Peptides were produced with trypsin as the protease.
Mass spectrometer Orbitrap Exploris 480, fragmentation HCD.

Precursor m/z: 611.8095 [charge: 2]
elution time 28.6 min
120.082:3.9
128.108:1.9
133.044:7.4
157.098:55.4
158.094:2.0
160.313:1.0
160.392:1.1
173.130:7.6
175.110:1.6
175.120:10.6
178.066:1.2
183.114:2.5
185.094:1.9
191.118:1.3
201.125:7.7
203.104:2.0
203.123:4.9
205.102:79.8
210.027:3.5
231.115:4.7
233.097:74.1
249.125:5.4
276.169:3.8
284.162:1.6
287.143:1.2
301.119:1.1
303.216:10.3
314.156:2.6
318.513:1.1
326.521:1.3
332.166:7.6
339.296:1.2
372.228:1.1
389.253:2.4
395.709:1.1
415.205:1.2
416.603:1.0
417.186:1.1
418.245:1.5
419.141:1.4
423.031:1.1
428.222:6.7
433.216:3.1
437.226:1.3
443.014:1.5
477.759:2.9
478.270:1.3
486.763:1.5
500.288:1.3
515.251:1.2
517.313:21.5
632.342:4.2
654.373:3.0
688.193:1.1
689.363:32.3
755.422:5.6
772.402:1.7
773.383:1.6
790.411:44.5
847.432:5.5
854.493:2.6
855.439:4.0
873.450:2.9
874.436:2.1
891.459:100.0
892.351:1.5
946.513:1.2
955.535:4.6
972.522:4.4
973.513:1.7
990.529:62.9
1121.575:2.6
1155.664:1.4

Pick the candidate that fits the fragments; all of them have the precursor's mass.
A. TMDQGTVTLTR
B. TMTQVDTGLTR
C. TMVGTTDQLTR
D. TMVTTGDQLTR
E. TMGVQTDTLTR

D - TMVTTGDQLTR.

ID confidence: firm
Annotation: 891.459 = y8, 205.102 = a2, 233.097 = b2, 990.529 = y9, 790.411 = y7, 689.363 = y6, 517.313 = y4, 175.120 = y1, 201.125 = internal VT, 173.130 = internal VT-CO, 332.166 = b3, 203.123 = internal MV-CO, 231.115 = internal MV, 972.522 = y9-H2O, 632.342 = y5, 276.169 = y2, 433.216 = b4, 873.450 = y8-H2O, 314.156 = b3-H2O, 1121.575 = y10, 183.114 = internal VT-H2O, 389.253 = y3, 874.436 = y8-NH3, 158.094 = y1-NH3, 203.104 = internal TT, 185.094 = internal TT-H2O, 772.402 = y7-H2O, 773.383 = y7-NH3, 175.110 = internal TT-CO, 486.763 = y9-H2O++, 500.288 = y4-NH3, 437.226 = y8-H2O++, 415.205 = b4-H2O, 372.228 = y3-NH3, 395.709 = y7++, 301.119 = internal GDQ